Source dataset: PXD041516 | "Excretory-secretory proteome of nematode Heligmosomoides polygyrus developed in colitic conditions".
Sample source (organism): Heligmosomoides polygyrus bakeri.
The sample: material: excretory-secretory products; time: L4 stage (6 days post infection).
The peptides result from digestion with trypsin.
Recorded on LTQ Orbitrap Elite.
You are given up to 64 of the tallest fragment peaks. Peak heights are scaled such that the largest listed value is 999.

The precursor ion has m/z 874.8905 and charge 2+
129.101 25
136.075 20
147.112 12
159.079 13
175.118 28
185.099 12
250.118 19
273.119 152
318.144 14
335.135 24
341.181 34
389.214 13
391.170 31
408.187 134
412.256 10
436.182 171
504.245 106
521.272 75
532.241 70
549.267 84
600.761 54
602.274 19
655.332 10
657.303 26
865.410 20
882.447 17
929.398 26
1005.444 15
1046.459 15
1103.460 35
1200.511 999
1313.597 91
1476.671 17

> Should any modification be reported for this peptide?
Negative.

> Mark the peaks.
- 136.075: immonium Y
- 159.079: b2
- 175.118: y1
- 273.119: b3
- 335.135: internal-GNY
- 408.187: a4
- 436.182: b4
- 521.272: a5
- 532.241: b5-NH3
- 549.267: b5
- 600.761: y10^2
- 657.303: y11^2
- 929.398: y7
- 1103.460: y9
- 1200.511: y10
- 1313.597: y11
- 1476.671: y12

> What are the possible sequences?
TGNYLPSSSNMQYMR, 99%

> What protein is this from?
Venom allergen/ancylostoma secreted protein-like 1 isoform 1 (G4XWW3), residues 318 to 332; it is shared, with other genes numbering 1.

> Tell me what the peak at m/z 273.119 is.
m/z 273.119 is due to b3, that is, the first 3 residues (TGN), charge 1+.

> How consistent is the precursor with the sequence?
Calc. m/z 874.8902, error +0.4 ppm.

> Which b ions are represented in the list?
b2, b3, b4 and b5.